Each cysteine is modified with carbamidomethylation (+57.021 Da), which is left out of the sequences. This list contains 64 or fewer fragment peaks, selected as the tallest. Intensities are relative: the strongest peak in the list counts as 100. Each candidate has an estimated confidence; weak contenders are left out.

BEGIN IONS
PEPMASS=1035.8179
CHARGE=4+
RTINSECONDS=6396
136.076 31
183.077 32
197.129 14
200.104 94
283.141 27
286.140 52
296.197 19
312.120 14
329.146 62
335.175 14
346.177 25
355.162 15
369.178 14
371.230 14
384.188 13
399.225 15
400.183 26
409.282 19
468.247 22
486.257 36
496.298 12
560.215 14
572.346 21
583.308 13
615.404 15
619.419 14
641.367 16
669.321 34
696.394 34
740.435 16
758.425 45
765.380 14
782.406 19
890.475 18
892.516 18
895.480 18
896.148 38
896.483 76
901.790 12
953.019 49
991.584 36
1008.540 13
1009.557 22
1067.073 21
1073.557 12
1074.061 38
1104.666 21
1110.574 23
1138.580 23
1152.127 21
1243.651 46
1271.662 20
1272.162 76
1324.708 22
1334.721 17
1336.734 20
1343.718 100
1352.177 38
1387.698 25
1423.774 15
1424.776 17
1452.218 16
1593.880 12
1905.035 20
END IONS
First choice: VADLSPIPVVLYSVPANTGLDLPVDAVVTLSQHPNIVGMK via the M+1 peak
Conf.: good
Mods: none | Formula: C188H308N46O56S | Calculated monoisotopic mass: 4138.2388 Da | Intensity explained: 55% | Bond coverage: 20 of 39
Fragment annotation: 136.076 Imm-Y; 197.129 int. PV; 283.141 int. PAN; 286.140 b3; 296.197 int. PVV; 335.175 y3; 371.230 a4; 384.188 int. PANT; 399.225 b4; 409.282 int. IPVV; 468.247 b5-H2O; 486.257 b5; 572.346 int. PVVLY; 583.308 b6; 619.419 int. PIPVVL; 696.394 b7; 758.425 y7; 892.516 b9; 895.480 y8; 896.148 y26^3; 896.483 y26^3 13C; 953.019 y18^2; 991.584 b10; 1009.557 y19^2; 1067.073 y20^2; 1104.666 b11; 1110.574 y10; 1152.127 y22^2; 1324.708 y12; 1334.721 y26-H2O^2; 1343.718 y26^2; 1423.774 y13; 1424.776 y13 13C; 1593.880 y15; 1905.035 y18

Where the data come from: The sample derives from Homo sapiens. Sample conditions: material: kidney tissue; method: LC-MS/MS, Q Exactive HF. The digest was prepared with trypsin. Spectra were acquired by HCD fragmentation.